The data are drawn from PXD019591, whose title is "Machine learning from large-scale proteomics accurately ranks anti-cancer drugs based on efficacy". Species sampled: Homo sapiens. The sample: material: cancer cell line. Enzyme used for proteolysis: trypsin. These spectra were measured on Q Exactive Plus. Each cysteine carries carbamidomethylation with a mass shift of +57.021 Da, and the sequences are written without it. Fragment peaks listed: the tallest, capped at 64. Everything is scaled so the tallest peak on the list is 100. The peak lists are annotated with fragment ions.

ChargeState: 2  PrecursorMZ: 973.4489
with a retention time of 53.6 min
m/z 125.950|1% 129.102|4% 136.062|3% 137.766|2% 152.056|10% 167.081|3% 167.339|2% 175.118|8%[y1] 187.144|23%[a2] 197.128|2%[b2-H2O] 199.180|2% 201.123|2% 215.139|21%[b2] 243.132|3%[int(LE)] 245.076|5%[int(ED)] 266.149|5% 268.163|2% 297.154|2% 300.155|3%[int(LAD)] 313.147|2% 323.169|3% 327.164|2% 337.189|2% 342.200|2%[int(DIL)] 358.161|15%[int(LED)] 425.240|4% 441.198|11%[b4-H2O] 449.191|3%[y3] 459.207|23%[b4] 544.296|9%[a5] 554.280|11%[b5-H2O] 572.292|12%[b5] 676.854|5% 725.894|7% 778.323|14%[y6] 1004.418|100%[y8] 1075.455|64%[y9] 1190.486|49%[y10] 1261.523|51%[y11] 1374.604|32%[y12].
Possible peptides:
#1 TLEDILADAPESQNNCR (prob. 0.99)
Modifications: only the fixed ones
Precursor error: -0.8 ppm
Share of listed intensity explained: 88%
Protein: Stimulator of interferon genes protein (STING1, Q86WV6)
Measured neutral mass: 1944.883 Da
Residues whose order the peaks leave open: T1-L2, E3-D4, P10-E11, S12-N14, N15-C16